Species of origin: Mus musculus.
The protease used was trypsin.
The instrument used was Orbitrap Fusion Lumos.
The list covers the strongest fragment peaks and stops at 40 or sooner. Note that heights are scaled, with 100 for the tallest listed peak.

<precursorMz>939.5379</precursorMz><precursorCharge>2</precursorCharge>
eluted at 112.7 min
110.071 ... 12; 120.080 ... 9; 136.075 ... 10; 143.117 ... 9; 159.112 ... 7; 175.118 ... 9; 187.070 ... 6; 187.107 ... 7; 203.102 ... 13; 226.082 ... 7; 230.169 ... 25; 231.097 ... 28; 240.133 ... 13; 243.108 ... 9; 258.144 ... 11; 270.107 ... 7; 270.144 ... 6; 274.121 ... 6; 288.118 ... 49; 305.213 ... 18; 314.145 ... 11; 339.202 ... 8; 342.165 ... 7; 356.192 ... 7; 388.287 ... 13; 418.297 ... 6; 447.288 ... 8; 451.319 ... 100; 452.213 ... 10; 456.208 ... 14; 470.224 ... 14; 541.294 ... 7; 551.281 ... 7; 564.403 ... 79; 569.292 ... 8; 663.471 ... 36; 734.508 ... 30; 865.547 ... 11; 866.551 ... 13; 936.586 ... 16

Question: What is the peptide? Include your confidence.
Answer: {"TEGLSVLNQAMAVIK[TMTpro]": "99%"}

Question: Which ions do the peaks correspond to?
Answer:
y1: 451.319
y2: 564.403
b3: 288.118
y3: 663.471
y4: 734.508
b2: 231.097
whole tag: 305.213
y6: 936.586
b5-H2O: 470.224
a2: 203.102
int(GLS-H2O): 240.133
int(GLS): 258.144
y5: 865.547
int(NQA): 314.145
int(NQ): 243.108
b6-H2O: 569.292
b3-H2O: 270.107
int(SV): 187.107
int(SV-CO): 159.112
int(LNQ): 356.192
int(AMA): 274.121
int(EG): 187.070

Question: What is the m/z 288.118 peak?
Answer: That peak, m/z 288.118, is b3: the first 3 residues (TEG), charge 1+.